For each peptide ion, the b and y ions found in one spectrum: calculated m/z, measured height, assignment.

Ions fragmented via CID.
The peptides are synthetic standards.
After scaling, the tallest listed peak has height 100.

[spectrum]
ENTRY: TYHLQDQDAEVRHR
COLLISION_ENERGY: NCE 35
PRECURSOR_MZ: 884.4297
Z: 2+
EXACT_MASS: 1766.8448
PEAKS
312.18/4 "y2"; 402.18/28 "b3"; 468.28/13 "y3"; 505.76/14 "y8++"; 515.26/27 "b4"; 563.27/2 "y9++"; 567.35/23 "y4"; 643.32/22 "b5"; 650.79/3 "b11++"; 696.39/22 "y5";
728.84/1 "b12++"; 752.37/17 "y12++"; 758.35/100 "b6"; 767.43/92 "y6"; 797.37/8 "b13++"; 886.41/1 "b7"; 1001.43/85 "b8"; 1010.51/94 "y8"; 1072.47/7 "b9"; 1125.54/12 "y9";
1201.51/29 "b10"; 1253.60/7 "y10"; 1366.68/1 "y11"; 1456.68/18 "b12"; 1503.74/1 "y12"; 1593.74/25 "b13"

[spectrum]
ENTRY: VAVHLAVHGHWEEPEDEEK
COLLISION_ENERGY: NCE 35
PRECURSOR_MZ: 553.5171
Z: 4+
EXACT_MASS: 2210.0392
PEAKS
171.11/3 "b2"; 203.10/1 "y3++"; 204.12/1 "b4++"; 260.62/1 "y4++"; 270.18/1 "b3"; 276.16/8 "y2"; 295.51/1 "b9+++"; 296.18/1 "b6++"; 325.14/1 "y5++"; 341.19/1 "b10+++";
373.66/41 "y6++"; 403.22/3 "b11+++"; 405.20/4 "y3"; 407.24/4 "b4"; 414.25/3 "b8++"; 438.19/3 "y7++"; 443.19/1 "y10+++"; 446.24/32 "b12+++"; 462.19/1 "y11+++"; 489.25/87 "b13+++";
507.88/5 "y12+++"; 511.29/40 "b10++"; 520.22/15 "y4"; 520.32/15 "b5"; 521.60/16 "b14+++"; 540.90/7 "y13+++"; 564.58/4 "y14+++"; 564.61/4 "b15+++"; 591.36/5 "b6"; 595.75/5 "y9++";
602.28/13 "y15+++"; 604.33/10 "b11++"; 645.97/14 "b17+++"; 647.96/48 "y16+++"; 649.27/8 "y5"; 664.28/3 "y10++"; 668.85/21 "b12++"; 680.99/100 "y17+++"; 688.99/2 "b18+++"; 690.43/5 "b7";
692.79/6 "y11++"; 704.66/45 "y18+++"; 733.37/60 "b13++"; 746.32/45 "y6"; 761.32/7 "y12++"; 781.90/1 "b14++"; 810.85/3 "y13++"; 827.49/1 "b8"; 846.37/10 "y14++"; 846.42/10 "b15++";
875.36/9 "y7"; 884.51/2 "b9"; 902.91/10 "y15++"; 903.93/8 "b16++"; 968.45/2 "b17++"; 971.44/1 "y16++"; 1004.41/1 "y8"; 1021.57/1 "b10"; 1056.49/1 "y18++"; 1190.48/1 "y9";
1327.54/1 "y10"; 1336.69/1 "b12"; 1384.57/1 "y11"; 1465.73/1 "b13"

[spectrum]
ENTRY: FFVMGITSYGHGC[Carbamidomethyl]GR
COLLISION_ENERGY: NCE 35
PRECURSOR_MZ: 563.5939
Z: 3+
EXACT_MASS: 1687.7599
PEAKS
175.12/1 "y1"; 225.10/1 "y4++"; 232.14/1 "y2"; 293.63/1 "y5++"; 295.14/15 "b2"; 322.14/1 "y6++"; 392.17/1 "y3"; 394.21/8 "b3"; 403.67/1 "y7++"; 447.19/2 "y8++";
449.19/1 "y4"; 497.71/9 "y9++"; 525.25/3 "b4"; 554.25/4 "y10++"; 582.27/1 "b5"; 582.76/30 "y11++"; 586.25/1 "y5"; 620.79/1 "b11++"; 643.27/1 "y6"; 648.28/44 "y12++";
695.36/2 "b6"; 697.82/100 "y13++"; 729.32/1 "b13++"; 757.83/1 "b14++"; 771.35/6 "y14++"; 796.41/1 "b7"; 806.34/1 "y7"; 883.44/1 "b8"; 893.37/1 "y8"; 994.42/1 "y9";
1046.50/1 "b9"; 1103.52/1 "b10"; 1164.52/1 "y11"; 1295.56/1 "y12"

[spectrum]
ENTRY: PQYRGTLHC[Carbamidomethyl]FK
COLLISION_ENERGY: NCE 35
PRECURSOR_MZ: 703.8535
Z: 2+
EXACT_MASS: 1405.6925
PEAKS
226.12/4 "b2"; 294.18/12 "y2"; 352.18/1 "b6++"; 389.18/2 "b3"; 403.20/1 "y6++"; 454.21/45 "y3"; 477.25/25 "b8++"; 509.77/1 "y8++"; 545.28/10 "b4"; 557.27/92 "b9++";
591.27/27 "y4"; 591.30/27 "y9++"; 602.30/3 "b5"; 630.80/100 "b10++"; 655.33/11 "y10++"; 704.35/1 "y5"; 805.40/2 "y6"; 816.44/34 "b7"; 862.42/11 "y7"; 953.50/72 "b8";
1018.53/3 "y8"; 1113.53/11 "b9"; 1181.59/6 "y9"; 1260.59/5 "b10"; 1309.65/1 "y10"

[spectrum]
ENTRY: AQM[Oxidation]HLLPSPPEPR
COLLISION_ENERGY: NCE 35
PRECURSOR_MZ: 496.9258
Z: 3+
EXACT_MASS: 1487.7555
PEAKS
175.12/2 "y1"; 200.10/1 "b2"; 201.11/1 "y3++"; 249.64/2 "y4++"; 272.17/37 "y2"; 298.16/99 "y5++"; 299.14/2 "b5++"; 341.68/23 "y6++"; 347.14/6 "b3"; 355.69/39 "b6++";
390.21/100 "y7++"; 401.21/1 "y3"; 404.21/11 "b7++"; 446.75/4 "y8++"; 447.73/48 "b8++"; 498.27/4 "y4"; 503.29/1 "y9++"; 544.78/1 "b10++"; 571.82/1 "y10++"; 595.32/39 "y5";
597.28/8 "b5"; 609.30/13 "b11++"; 645.34/5 "y11++"; 682.35/8 "y6"; 710.37/90 "b6"; 779.40/29 "y7"; 807.42/2 "b7"; 892.49/1 "y8"; 894.45/25 "b8"

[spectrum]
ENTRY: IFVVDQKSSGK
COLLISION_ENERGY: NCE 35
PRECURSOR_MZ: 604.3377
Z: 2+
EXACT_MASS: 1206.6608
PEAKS
204.13/3 "y2"; 261.16/61 "b2"; 291.17/7 "y3"; 360.23/41 "b3"; 375.19/2 "y7++"; 378.20/19 "y4"; 424.73/11 "y8++"; 459.26/10 "b8++"; 459.30/10 "b4"; 474.26/62 "y9++";
506.29/10 "y5"; 531.28/1 "b10++"; 547.80/48 "y10++"; 574.32/27 "b5"; 634.35/39 "y6"; 702.38/8 "b6"; 749.38/72 "y7"; 830.48/14 "b7"; 848.45/100 "y8"; 917.51/5 "b8";
947.52/79 "y9"; 1004.54/3 "b9"; 1061.56/6 "b10"; 1094.58/2 "y10"